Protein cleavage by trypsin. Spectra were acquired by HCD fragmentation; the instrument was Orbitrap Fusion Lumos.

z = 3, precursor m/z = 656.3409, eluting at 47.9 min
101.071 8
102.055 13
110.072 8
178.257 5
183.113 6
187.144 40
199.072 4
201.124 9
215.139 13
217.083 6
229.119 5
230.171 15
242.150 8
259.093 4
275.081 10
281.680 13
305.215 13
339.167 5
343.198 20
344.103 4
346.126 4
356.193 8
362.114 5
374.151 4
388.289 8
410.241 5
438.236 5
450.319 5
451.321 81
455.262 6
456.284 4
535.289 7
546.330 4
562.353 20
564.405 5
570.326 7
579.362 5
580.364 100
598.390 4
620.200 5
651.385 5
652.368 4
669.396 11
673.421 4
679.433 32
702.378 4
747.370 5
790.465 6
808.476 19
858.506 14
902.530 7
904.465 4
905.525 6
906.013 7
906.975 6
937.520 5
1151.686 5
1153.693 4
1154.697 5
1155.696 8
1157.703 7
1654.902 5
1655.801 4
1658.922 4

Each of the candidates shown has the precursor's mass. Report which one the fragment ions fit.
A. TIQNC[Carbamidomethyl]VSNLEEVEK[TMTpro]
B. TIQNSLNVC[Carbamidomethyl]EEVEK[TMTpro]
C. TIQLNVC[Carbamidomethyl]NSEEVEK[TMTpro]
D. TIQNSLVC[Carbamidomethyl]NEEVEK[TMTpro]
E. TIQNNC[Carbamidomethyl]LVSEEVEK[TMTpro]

The peptide is TIQLNVC[Carbamidomethyl]NSEEVEK[TMTpro] (C). Matched b and y ions stand at 7 for A, 7 for B, 10 for C, 7 for D and 7 for E.

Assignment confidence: high, 99%
Fragment ions:
  101.07 Q immonium
  102.06 E immonium
  187.14 a2
  199.07 internal-SE-H2O
  201.12 internal-EV-CO
  215.14 b2
  217.08 internal-SE
  229.12 internal-EV
  242.15 internal-IQ
  259.09 internal-EE
  275.08 internal-C[Carbamidomethyl]N
  281.68 y2-H2O 2+
  305.22 cleaved tag
  343.20 b3
  344.10 internal-C[Carbamidomethyl]NS-H2O
  346.13 internal-SEE
  356.19 internal-QLN
  362.11 internal-C[Carbamidomethyl]NS
  374.15 internal-NVC[Carbamidomethyl]
  451.32 y1
  455.26 internal-QLNV
  456.28 b4
  562.35 y2-H2O
  570.33 b5
  580.36 y2
  651.39 b6-H2O
  652.37 b6-NH3
  669.40 b6
  679.43 y3
  747.37 y10-H2O 2+
  790.47 y4-H2O
  808.48 y4
  937.52 y5